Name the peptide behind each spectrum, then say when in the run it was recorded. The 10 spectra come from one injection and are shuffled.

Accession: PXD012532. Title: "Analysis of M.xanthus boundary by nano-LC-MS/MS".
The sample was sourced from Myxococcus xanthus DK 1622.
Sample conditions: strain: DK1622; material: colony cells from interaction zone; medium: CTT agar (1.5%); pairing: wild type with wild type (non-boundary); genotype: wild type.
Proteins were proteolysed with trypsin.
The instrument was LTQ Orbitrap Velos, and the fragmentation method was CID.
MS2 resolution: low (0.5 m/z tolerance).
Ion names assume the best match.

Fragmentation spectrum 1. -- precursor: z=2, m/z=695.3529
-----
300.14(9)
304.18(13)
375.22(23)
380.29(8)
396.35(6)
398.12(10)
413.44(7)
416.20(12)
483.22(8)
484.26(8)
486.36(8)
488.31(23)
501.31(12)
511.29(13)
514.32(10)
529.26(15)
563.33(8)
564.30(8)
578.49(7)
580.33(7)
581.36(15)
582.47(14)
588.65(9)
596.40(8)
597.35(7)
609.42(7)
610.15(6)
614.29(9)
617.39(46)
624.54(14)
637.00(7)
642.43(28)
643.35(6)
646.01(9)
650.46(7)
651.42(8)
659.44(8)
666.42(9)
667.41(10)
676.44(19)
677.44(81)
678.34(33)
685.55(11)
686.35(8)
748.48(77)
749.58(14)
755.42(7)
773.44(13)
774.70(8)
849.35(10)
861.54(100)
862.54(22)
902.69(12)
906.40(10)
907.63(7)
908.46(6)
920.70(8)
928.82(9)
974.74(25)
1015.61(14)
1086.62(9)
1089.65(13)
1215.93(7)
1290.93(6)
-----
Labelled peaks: 304.18 (y2) | 375.22 (y3) | 488.31 (y4) | 617.39 (y5) | 748.48 (y6) | 861.54 (y7) | 974.74 (y8) | 1089.65 (y9) | 646.01 (y12 2+) | 416.20 (b5) | 529.26 (b6) | 642.43 (b7) | 773.44 (b8) | 1015.61 (b10) | 1086.62 (b11) | 637.00 (y12-H2O 2+) | 511.29 (b6-H2O) | 755.42 (b8-H2O) | 501.31 (a6) | 643.35 (b7 13C) | 749.58 (y6 13C) | 862.54 (y7 13C)
ID: VGGSDILMELAER
Conf.: 99%
Other possibilities: none close
Elution time: 89.3 minutes

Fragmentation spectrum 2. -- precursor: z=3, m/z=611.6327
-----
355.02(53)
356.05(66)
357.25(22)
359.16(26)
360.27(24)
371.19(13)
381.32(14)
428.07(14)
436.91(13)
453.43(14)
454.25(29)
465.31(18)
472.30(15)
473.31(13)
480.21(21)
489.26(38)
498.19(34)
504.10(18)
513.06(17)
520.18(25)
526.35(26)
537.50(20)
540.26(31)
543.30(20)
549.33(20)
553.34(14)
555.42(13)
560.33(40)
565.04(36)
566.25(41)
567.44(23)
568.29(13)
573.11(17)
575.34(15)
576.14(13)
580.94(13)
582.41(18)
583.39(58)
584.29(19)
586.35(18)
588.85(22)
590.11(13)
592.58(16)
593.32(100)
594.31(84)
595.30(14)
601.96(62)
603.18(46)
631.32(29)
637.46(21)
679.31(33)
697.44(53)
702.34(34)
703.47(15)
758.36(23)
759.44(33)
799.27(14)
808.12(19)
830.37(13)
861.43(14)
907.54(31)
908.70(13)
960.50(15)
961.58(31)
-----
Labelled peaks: 360.27 (y3) | 489.26 (y4) | 560.33 (y5) | 631.32 (y6) | 702.34 (y7) | 759.44 (y8) | 436.91 (y9 2+) | 758.36 (y15 2+) | 808.12 (y16 2+) | 961.58 (b9) | 566.25 (b11 2+) | 601.96 (b12 2+) | 637.46 (b13 2+) | 543.30 (y5-NH3) | 371.19 (b4-H2O) | 472.30 (y4-NH3 or b9-H2O 2+) | 703.47 (y7 13C)
ID: SMVADSLEQIGAAAEQGR
Conf.: 99%
Other possibilities: none close
Elution time: 84.9 minutes

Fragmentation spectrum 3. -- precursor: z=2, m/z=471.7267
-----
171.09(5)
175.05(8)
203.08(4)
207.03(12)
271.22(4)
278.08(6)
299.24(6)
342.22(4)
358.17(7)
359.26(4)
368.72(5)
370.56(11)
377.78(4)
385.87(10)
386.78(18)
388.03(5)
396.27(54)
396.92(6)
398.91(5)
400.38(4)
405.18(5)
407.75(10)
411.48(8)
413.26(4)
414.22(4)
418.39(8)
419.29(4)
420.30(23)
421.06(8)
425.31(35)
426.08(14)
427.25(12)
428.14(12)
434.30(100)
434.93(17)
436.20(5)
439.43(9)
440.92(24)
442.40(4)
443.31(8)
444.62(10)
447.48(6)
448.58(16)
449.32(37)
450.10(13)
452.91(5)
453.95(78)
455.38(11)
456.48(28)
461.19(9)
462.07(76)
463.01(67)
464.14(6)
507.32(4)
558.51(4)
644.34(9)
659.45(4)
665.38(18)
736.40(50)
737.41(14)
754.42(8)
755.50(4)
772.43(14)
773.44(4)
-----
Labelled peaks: 207.03 (y2) | 278.08 (y3) | 436.20 (y5) | 644.34 (y7) | 772.43 (y8) | 386.78 (y8 2+) | 171.09 (b2) | 299.24 (b3) | 507.32 (b5) | 665.38 (b7) | 736.40 (b8) | 754.42 (y8-H2O) | 271.22 (a3) | 342.22 (a4) | 434.30 (b9 2+ or y9-H2O 2+) | 737.41 (b8 13C) | 755.50 (y8-H2O 13C) | 773.44 (y8 13C)
ID: GLQAHGTAMG
Conf.: 99%
Other possibilities: none close
Elution time: 37.6 minutes

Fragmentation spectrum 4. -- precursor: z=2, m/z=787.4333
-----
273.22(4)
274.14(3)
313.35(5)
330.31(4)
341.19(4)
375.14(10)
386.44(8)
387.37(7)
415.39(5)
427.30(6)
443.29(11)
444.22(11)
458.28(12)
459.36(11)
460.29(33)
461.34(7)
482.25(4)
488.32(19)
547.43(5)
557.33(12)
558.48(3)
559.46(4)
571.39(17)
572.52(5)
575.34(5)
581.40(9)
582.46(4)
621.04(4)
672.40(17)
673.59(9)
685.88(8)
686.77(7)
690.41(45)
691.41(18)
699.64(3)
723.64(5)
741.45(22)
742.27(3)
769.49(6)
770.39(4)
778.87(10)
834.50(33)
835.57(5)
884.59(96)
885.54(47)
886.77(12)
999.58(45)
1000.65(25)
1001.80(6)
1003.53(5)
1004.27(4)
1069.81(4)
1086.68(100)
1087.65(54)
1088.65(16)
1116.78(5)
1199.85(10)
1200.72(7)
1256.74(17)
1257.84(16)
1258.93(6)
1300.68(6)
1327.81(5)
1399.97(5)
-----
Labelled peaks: 458.28 (y4) | 571.39 (y5) | 884.59 (y8) | 999.58 (y9) | 1086.68 (y10) | 1199.85 (y11) | 1256.74 (y12) | 375.14 (b4) | 488.32 (b5) | 575.34 (b6) | 690.41 (b7) | 1003.53 (b10) | 1300.68 (b13) | 557.33 (b6-H2O) | 672.40 (b7-H2O) | 460.29 (a5) | 547.43 (a6) | 558.48 (b6-H2O 13C) | 572.52 (y5 13C) | 673.59 (b7-H2O 13C) | 691.41 (b7 13C) | 885.54 (y8 13C) | 1000.65 (y9 13C) | 1087.65 (y10 13C) | 1200.72 (y11 13C) | 1257.84 (y12 13C)
ID: FGLGLSDPTDLAIVR
Conf.: 99%
Other possibilities: none close
Elution time: 89.3 minutes

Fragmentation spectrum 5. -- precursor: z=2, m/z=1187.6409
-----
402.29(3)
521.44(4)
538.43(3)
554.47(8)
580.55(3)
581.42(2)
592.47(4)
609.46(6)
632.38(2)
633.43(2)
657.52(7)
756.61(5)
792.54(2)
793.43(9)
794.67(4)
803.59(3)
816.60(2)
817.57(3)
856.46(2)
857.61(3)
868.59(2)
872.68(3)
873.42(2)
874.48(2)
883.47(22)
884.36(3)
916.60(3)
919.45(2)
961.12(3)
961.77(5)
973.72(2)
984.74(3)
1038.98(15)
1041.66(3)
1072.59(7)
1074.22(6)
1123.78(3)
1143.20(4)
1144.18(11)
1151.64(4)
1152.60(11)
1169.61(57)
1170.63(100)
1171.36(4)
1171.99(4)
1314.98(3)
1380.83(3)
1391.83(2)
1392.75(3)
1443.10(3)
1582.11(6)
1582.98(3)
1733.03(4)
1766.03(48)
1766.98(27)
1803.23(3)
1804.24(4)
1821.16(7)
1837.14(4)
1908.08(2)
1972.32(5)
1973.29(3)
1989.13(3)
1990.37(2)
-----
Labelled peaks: 554.47 (y6) | 793.43 (y9) | 961.77 (y11) | 1314.98 (y14) | 1766.03 (y18) | 883.47 (y18 2+) | 1837.14 (y19) | 1908.08 (y20) | 1038.98 (y22 2+) | 1074.22 (y23 2+) | 1123.78 (y24 2+) | 538.43 (b6) | 609.46 (b7) | 803.59 (b9) | 1582.11 (b16) | 1821.16 (b19) | 1989.13 (b21) | 521.44 (b6-NH3) | 592.47 (b7-NH3) | 1733.03 (b18-NH3) | 1803.23 (b19-H2O) | 1804.24 (b19-NH3) | 1972.32 (b21-NH3) | 1582.98 (b16 13C) | 1766.98 (y18 13C) | 1973.29 (b21-NH3 13C)
ID: QVAPAAAPPEQKPQPAPAAPAPQAA
Conf.: 99%
Other possibilities: none close
Elution time: 47.9 minutes

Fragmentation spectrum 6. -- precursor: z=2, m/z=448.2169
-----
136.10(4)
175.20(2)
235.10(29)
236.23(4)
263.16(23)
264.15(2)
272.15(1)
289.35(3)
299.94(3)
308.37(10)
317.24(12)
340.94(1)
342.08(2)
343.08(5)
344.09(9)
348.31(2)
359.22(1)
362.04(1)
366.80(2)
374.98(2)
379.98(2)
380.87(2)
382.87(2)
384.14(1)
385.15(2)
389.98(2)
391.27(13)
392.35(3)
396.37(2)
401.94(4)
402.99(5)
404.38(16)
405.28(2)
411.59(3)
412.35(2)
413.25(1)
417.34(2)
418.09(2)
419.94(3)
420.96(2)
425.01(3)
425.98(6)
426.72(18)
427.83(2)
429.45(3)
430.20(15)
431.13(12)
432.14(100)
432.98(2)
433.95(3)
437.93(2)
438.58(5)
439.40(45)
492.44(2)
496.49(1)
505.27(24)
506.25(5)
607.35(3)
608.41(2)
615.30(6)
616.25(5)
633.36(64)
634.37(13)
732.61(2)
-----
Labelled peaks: 289.35 (y3) | 404.38 (y4) | 505.27 (y5) | 633.36 (y6) | 317.24 (y6 2+) | 366.80 (y7 2+) | 263.16 (b2) | 391.27 (b3) | 492.44 (b4) | 607.35 (b5) | 615.30 (y6-H2O) | 308.37 (y6-H2O 2+) | 235.10 (a2) | 439.40 (prec-H2O 2+) | 392.35 (b3 13C) | 405.28 (y4 13C) | 506.25 (y5 13C) | 608.41 (b5 13C) | 634.37 (y6 13C)
ID: YVQTDGGR
Conf.: 99%
Other possibilities: none close
Elution time: 28.7 minutes

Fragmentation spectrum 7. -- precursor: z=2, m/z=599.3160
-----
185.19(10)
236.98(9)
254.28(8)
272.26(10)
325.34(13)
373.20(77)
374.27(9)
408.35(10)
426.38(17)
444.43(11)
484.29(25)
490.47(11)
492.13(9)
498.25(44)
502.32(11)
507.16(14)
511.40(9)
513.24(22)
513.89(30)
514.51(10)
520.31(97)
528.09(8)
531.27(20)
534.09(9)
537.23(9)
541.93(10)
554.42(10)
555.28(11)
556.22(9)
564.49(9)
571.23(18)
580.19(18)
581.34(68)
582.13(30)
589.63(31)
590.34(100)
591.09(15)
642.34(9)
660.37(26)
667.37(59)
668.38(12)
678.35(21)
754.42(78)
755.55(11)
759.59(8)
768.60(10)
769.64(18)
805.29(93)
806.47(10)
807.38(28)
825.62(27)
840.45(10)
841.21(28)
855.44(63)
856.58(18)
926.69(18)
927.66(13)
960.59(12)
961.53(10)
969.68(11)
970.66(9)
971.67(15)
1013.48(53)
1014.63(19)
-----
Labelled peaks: 373.20 (y3) | 520.31 (y4) | 667.37 (y5) | 754.42 (y6) | 855.44 (y7) | 1013.48 (y9) | 185.19 (b2) | 272.26 (b3) | 531.27 (b6) | 678.35 (b7) | 502.32 (y4-H2O) | 513.24 (b6-H2O) | 660.37 (b7-H2O) | 807.38 (b8-H2O) | 590.34 (prec-H2O 2+) | 374.27 (y3 13C) | 668.38 (y5 13C) | 755.55 (y6 13C) | 856.58 (y7 13C) | 1014.63 (y9 13C)
ID: LASATSFFPTR
Conf.: 99%
Other possibilities: none close
Elution time: 70.4 minutes

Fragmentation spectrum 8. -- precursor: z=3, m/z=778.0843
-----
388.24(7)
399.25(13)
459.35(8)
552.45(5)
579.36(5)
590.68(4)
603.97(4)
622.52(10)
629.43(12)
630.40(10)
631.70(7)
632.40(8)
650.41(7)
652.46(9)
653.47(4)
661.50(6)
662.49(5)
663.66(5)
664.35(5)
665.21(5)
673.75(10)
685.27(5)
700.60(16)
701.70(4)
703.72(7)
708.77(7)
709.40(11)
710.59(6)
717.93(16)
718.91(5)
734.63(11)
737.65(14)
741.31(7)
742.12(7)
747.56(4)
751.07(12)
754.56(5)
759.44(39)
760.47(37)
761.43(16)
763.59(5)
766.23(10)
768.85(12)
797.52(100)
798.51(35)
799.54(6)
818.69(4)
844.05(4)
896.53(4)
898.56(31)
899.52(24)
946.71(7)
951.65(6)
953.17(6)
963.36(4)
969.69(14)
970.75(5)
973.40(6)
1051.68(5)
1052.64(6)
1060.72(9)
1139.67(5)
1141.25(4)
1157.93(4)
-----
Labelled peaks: 388.24 (y3) | 459.35 (y4) | 629.43 (y6) | 700.60 (y7) | 797.52 (y8) | 399.25 (y8 2+) | 898.56 (y9) | 969.69 (y10) | 953.17 (y19 2+) | 1060.72 (y21 2+) | 622.52 (b6) | 946.71 (b9) | 717.93 (b14 2+) | 768.85 (b15 2+) | 951.65 (y10-H2O) | 1139.67 (y12-H2O) | 759.44 (b15-H2O 2+) | 701.70 (y7 13C) | 798.51 (y8 13C) | 970.75 (y10 13C)
ID: VISQGHPVQTQSTATPAGLAVNR
Conf.: 99%
Other possibilities: none close
Elution time: 50.6 minutes

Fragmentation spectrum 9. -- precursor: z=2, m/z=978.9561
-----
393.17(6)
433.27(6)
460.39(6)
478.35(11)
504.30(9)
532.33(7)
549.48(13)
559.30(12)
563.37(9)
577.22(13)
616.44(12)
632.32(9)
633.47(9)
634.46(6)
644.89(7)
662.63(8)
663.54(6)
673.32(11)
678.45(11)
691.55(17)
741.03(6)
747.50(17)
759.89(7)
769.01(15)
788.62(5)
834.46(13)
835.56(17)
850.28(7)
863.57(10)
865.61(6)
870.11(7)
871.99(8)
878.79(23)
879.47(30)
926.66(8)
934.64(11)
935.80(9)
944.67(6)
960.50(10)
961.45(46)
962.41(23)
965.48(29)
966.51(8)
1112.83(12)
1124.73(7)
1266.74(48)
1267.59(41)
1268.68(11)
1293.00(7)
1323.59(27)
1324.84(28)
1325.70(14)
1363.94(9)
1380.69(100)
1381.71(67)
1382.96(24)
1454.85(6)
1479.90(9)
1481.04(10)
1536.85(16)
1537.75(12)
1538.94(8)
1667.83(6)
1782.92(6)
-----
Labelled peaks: 504.30 (y4) | 632.32 (y5) | 747.50 (y6) | 834.46 (y7) | 965.48 (y8) | 1112.83 (y9) | 1266.74 (y11) | 1323.59 (y12) | 662.63 (y12 2+) | 1380.69 (y13) | 1479.90 (y14) | 1536.85 (y15) | 769.01 (y15 2+) | 478.35 (b5) | 577.22 (b6) | 691.55 (b8) | 788.62 (b9) | 1667.83 (b17) | 1782.92 (b18) | 759.89 (y15-H2O 2+) | 870.11 (y17-H2O 2+) | 460.39 (b5-H2O) | 559.30 (b6-H2O) | 616.44 (b7-H2O) | 673.32 (b8-H2O) | 393.17 (a4) | 549.48 (a6) | 966.51 (y8 13C) | 1267.59 (y11 13C) | 1381.71 (y13 13C)
ID: VTGYGVGGPGFMSDQTLDR
Conf.: 99%
Other possibilities: none close
Elution time: 72.9 minutes

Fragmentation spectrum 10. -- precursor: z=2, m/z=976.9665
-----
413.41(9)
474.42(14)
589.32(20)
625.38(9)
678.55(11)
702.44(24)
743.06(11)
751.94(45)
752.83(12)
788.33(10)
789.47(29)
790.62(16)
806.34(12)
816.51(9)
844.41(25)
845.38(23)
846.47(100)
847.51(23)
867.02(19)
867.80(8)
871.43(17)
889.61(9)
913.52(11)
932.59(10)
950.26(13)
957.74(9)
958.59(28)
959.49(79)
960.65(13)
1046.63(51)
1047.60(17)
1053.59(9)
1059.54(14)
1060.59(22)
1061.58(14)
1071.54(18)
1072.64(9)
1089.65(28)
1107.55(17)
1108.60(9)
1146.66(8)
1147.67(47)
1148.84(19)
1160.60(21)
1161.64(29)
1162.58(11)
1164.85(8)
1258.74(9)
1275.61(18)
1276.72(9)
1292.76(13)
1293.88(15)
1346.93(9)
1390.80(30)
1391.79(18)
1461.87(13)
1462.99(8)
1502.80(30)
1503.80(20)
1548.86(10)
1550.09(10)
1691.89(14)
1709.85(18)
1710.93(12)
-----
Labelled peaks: 474.42 (y4) | 589.32 (y5) | 702.44 (y6) | 789.47 (y7) | 846.47 (y8) | 959.49 (y9) | 1046.63 (y10) | 1147.67 (y11) | 1275.61 (y12) | 1390.80 (y13) | 1461.87 (y14) | 1548.86 (y15) | 806.34 (b8) | 1107.55 (b11) | 1709.85 (b17) | 788.33 (b8-H2O) | 1089.65 (b11-H2O) | 1146.66 (b12-H2O) | 1691.89 (b17-H2O) | 790.62 (y7 13C) | 847.51 (y8 13C) | 960.65 (y9 13C) | 1047.60 (y10 13C) | 1108.60 (b11 13C) | 1148.84 (y11 13C) | 1276.72 (y12 13C) | 1391.79 (y13 13C) | 1462.99 (y14 13C) | 1710.93 (b17 13C)
ID: TTTTSADQTSLGSLDTEPK
Conf.: 99%
Other possibilities: none close
Elution time: 55.4 minutes